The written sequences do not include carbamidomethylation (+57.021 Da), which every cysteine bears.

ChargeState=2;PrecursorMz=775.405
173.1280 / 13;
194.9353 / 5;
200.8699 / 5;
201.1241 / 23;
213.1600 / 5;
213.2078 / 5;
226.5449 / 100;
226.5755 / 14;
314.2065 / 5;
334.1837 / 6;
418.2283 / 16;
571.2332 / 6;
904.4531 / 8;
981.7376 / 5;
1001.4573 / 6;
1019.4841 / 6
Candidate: TVLAFNWSVNPSSK (fairly high, 90%)
Modifications: none
Share of listed intensity explained: 31%
Bond coverage: 4 of 13
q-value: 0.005
Protein: Peptide/nickel transport system substrate-binding protein (SAMN02745226_00706, A0A1M7SBG3)
Residues: 339-352
Termini: one end was not made by the enzyme
Residues whose order the peaks leave open: T1-V2, A4-N6, W7-N10, P11-K14
Peak labels: {"418.23": "y4", "904.45": "y8", "201.12": "b2 +TV", "314.21": "b3 +L", "1001.46": "y9-NH3", "173.13": "a2"}

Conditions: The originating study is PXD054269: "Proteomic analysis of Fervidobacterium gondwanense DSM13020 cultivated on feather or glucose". Species: Fervidobacterium gondwanense DSM 13020. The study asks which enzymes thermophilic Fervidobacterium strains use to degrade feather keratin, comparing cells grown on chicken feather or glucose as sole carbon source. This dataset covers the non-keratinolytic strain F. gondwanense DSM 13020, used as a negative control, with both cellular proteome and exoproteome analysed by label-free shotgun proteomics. The enzyme used for digestion was trypsin. The instrument was Orbitrap Exploris 480.